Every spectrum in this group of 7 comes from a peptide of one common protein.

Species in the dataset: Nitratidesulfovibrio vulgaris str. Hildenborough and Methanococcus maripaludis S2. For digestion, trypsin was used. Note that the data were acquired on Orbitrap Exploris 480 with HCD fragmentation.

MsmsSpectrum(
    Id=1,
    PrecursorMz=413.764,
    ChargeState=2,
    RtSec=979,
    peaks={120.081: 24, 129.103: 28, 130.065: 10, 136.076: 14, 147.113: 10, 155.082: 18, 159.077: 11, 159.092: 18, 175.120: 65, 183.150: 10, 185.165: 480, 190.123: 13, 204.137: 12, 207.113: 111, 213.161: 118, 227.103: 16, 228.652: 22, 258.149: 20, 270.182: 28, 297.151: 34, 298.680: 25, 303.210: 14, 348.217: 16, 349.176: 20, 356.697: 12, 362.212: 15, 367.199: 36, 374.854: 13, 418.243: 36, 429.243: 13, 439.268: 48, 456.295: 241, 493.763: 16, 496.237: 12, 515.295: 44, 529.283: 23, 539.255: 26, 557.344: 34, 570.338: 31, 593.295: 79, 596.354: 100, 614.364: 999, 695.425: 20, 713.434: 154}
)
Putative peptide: LVGTPLAR, 99%
Assigned peaks:
614.364,y6
185.165,a2
456.295,y4
713.434,y7
213.161,b2
596.354,y6-H2O
175.120,y1
439.268,y4-NH3
557.344,y5
270.182,b3
298.680,y6-H2O++
228.652,y4++
695.425,y7-H2O
348.217,y7-H2O++
159.077,int(GT)

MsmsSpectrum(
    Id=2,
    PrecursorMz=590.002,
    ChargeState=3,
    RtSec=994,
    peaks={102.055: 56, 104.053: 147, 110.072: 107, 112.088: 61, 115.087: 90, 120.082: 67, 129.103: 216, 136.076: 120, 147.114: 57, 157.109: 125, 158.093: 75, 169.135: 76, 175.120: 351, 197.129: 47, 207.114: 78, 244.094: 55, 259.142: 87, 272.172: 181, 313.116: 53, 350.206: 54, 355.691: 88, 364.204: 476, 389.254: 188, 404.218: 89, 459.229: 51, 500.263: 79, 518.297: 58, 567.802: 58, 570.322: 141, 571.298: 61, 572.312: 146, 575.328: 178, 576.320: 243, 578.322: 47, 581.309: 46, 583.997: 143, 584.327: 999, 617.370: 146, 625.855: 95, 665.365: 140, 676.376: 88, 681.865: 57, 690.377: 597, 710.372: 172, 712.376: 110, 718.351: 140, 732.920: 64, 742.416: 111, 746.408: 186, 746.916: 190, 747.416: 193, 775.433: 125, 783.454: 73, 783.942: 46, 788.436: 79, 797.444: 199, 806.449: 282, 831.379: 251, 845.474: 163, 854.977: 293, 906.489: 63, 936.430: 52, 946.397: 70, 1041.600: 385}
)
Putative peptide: RQSQARPVVEVELTR, 99%
Assigned peaks:
584.327,precursor-NH3+++
690.377,b12++
364.204,b6++
1041.600,y9
175.120,y1
806.449,y14++
576.320,b10++
797.444,b14++
747.416,b13++ isotope
746.916,b13++
389.254,y3
746.408,y6
710.372,b6-NH3
845.474,y7
617.370,y5
583.997,precursor-H2O+++
157.109,y1-H2O
742.416,y13++
625.855,b11++
404.218,b7-NH3++
355.691,b6-NH3++
259.142,y2-NH3
500.263,b4
788.436,b14-H2O++
169.135,int(PV-CO)
158.093,y1-NH3
906.489,b8-NH3
112.088,imm R-NH3
571.298,b5
518.297,y4
567.802,b10-NH3++
681.865,b12-NH3++
102.055,imm E
197.129,int(PV)

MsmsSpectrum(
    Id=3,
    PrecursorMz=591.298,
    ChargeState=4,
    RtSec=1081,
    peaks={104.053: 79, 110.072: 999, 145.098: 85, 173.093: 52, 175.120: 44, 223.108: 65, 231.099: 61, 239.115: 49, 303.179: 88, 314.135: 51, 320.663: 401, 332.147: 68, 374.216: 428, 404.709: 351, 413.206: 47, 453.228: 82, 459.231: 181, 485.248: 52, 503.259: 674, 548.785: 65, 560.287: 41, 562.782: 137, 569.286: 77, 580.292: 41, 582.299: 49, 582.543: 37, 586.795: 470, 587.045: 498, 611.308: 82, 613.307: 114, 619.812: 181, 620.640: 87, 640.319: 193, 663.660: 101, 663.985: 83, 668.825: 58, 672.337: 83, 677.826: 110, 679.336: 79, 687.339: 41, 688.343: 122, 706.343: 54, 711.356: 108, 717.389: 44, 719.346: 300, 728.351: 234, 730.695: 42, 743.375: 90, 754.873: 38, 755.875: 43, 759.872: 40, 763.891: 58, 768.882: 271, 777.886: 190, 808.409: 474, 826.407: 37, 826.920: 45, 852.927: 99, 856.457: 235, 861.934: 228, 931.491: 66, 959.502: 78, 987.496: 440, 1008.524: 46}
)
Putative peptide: TALDRDALMHTETVPAHEAAGR, 99%
Assigned peaks:
110.072,imm H
503.259,y5
587.045,precursor-NH3++++
808.409,y8
586.795,precursor-H2O++++
987.496,b9
374.216,y4
320.663,y6++
404.709,y8++
719.346,b13-H2O++
768.882,b14-H2O++
856.457,b8
728.351,b13++
861.934,b16++
640.319,y6
777.886,b14++
459.231,y13+++
619.812,y12++
562.782,b10++
688.343,y13++
613.307,b11++
677.826,b12++
711.356,y7
663.660,b18+++
852.927,b16-H2O++
743.375,b7
303.179,y3
620.640,b17+++
145.098,a2
672.337,b6
453.228,int(ALMH)
679.336,y13-H2O++
104.053,imm M
959.502,a9
569.286,y11++
332.147,int(TET)
231.099,int(TE)
668.825,b12-H2O++
485.248,y5-H2O
173.093,b2
314.135,int(TET-H2O)
239.115,int(HT)
1008.524,y10
175.120,y1
730.695,y20+++
687.339,b19+++
560.287,y11-H2O++
826.407,b15++

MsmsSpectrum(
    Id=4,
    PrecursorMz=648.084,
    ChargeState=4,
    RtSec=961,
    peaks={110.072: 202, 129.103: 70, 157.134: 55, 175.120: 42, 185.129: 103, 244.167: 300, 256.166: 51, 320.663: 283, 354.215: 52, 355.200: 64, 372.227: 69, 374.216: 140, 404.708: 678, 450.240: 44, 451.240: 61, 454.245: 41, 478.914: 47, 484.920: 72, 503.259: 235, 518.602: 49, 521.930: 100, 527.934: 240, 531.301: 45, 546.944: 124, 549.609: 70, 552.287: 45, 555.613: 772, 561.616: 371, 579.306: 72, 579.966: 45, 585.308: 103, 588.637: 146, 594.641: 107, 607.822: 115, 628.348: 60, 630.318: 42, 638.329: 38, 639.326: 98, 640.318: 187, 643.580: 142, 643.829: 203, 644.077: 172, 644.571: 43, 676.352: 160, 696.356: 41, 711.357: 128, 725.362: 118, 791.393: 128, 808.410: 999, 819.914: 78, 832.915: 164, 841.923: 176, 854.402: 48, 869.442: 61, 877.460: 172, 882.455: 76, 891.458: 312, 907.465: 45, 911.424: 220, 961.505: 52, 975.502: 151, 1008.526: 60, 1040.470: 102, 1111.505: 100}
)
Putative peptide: ARTALDRDALMHTETVPAHEAAGR, 99%
Assigned peaks:
808.410,y8
404.708,y8++
561.616,b15+++
891.458,b16++
320.663,y6++
527.934,b14+++
503.259,y5
643.829,precursor-NH3++++
110.072,imm H
640.318,y6
841.923,b15++
644.077,precursor-NH3++++ isotope
832.915,b15-H2O++
676.352,b12++
975.502,b18++
643.580,precursor-H2O++++
374.216,y4
791.393,b14++
711.357,y7
607.822,b11++
594.641,b16+++
185.129,int(AL)
484.920,b13+++
451.240,b12+++
628.348,b6
1008.526,y10
157.134,int(AL-CO)
450.240,b8++
630.318,y23++++
175.120,y1
454.245,y9++
696.356,b19+++

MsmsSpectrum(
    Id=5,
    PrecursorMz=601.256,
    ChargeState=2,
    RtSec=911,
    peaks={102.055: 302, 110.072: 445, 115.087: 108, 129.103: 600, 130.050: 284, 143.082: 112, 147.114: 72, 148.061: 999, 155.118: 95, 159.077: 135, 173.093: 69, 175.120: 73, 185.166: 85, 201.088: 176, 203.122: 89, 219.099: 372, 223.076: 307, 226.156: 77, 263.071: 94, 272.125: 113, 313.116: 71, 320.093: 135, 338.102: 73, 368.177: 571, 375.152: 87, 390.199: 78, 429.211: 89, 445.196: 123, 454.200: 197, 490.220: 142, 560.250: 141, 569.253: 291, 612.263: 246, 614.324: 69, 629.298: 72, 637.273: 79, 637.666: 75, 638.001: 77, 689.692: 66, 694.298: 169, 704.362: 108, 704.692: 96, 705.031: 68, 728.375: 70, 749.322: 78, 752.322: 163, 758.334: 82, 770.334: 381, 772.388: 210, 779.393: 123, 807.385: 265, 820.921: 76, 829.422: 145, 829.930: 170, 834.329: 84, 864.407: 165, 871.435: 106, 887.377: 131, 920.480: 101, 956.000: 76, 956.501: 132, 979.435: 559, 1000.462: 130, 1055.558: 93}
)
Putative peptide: VMHPGDGLGDM[Oxidation]G, 99%
Assigned peaks:
368.177,b3
979.435,b10
110.072,imm H
770.334,y9-CH4SO
223.076,y2
569.253,precursor-CH4SO++
807.385,b8
694.298,b7
864.407,b9
490.220,b10++
159.077,y2-CH4SO
320.093,y3-H2O
779.393,a8
203.122,a2
834.329,y9
637.273,b6
338.102,y3

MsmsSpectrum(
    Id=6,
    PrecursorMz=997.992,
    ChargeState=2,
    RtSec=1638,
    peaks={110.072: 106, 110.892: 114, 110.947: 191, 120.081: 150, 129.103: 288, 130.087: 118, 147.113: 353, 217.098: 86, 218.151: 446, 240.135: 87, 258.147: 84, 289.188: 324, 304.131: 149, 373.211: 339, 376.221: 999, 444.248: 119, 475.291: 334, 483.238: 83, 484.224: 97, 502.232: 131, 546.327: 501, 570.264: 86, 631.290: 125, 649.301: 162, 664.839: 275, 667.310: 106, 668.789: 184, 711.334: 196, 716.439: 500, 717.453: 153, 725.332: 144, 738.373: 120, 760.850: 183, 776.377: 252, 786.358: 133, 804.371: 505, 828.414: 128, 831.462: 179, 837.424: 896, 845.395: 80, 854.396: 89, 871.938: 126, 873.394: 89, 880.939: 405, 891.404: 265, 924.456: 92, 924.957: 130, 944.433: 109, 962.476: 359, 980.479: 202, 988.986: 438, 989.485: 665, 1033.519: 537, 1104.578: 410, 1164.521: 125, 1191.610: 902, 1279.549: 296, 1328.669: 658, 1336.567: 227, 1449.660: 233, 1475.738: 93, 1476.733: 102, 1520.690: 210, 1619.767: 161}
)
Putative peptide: FSSPTFHSAAMDGIAVSAAK, 99%
Assigned peaks:
376.221,y4
1191.610,y13
837.424,y17++
989.485,precursor-NH3++
1328.669,y14
804.371,b7
546.327,y6
716.439,y8
218.151,y2
988.986,precursor-H2O++
1104.578,y12
880.939,y18++
147.113,y1
475.291,y5
289.188,y3
1279.549,b12
129.103,y1-H2O
664.839,y14++
891.404,b8
776.377,a7
1449.660,b14
1336.567,b13
1520.690,b15
668.789,b13++
760.850,b15++
831.462,y9
649.301,b6-H2O
1619.767,b16
120.081,imm F
304.131,b3-H2O
725.332,b14++
786.358,b7-H2O
502.232,b5-H2O
924.957,y19++ isotope
828.414,y17-H2O++
871.938,y18-H2O++
1164.521,b11
738.373,y15++
130.087,y1-NH3
944.433,b9-H2O
110.072,imm H
667.310,b6
1476.733,y15 isotope
1475.738,y15
924.456,y19++
873.394,b8-H2O
240.135,int(AVS-H2O)
217.098,b2-H2O
258.147,int(AVS)
483.238,int(PTFH)

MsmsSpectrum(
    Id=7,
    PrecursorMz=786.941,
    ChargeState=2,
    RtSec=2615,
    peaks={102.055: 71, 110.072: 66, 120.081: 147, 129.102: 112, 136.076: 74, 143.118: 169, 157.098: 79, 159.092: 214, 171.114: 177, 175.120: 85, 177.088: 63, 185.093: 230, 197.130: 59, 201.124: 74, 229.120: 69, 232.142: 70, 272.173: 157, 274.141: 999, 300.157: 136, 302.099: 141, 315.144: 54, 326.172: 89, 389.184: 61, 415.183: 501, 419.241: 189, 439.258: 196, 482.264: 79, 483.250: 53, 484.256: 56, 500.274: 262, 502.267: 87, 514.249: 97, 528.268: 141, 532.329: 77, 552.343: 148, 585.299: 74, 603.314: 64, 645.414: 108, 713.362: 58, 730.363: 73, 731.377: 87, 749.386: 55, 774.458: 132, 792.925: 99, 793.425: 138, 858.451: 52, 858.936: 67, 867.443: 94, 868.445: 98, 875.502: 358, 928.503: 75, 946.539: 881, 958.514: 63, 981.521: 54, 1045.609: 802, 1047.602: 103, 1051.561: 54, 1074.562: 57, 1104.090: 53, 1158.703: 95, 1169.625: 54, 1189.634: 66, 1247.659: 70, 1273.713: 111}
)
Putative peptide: LGEDIVATELLFPR, 99%
Assigned peaks:
946.539,y8
1045.609,y9
415.183,b4
875.502,y7
500.274,a5
419.241,y3
171.114,b2
143.118,a2
272.173,y2
120.081,imm F
302.099,int(GED)
528.268,b5
300.157,b3
774.458,y6
1273.713,y11
645.414,y5
1158.703,y10
175.120,y1
532.329,y4
201.124,int(DI-CO)
102.055,imm E
229.120,int(DI)

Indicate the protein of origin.
Molybdopterin molybdenumtransferase (moeA, Q726W6, Nitratidesulfovibrio vulgaris).

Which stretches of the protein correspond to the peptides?
ARTALDRDALMHTETVPAHEAAGR (22-45), TALDRDALMHTETVPAHEAAGR (24-45), FSSPTFHSAAMDGIAVSAAK (55-74), LGEDIVATELLFPR (137-150), RQSQARPVVEVELTR (323-337), LVGTPLAR (360-367), VMHPGDGLGDMG (639-650).

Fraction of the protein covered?
Residues covered: 93; residues in the protein: 650; coverage: 14%.